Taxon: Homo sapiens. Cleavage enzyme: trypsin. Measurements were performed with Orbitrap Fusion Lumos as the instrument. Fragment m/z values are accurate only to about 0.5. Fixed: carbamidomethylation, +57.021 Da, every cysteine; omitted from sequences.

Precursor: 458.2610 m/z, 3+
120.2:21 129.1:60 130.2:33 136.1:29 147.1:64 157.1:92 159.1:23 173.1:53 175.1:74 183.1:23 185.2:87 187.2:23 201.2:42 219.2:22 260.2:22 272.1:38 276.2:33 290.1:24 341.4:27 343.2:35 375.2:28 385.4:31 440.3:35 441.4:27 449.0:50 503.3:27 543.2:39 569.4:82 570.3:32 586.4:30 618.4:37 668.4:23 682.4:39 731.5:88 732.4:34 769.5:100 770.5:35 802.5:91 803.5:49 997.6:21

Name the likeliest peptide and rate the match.
ISSSDKPGLDLLK
Reliability: 99%
Next best: nothing close

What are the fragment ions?
| m/z | ion |
|---|---|
| 147.1 | y1 |
| 260.2 | y2 |
| 187.2 | y3++ |
| 543.2 | y10++ |
| 201.2 | b2 |
| 375.2 | b4 |
| 618.4 | b6 |
| 129.1 | y1-H2O |
| 183.1 | b2-H2O |
| 173.1 | a2 |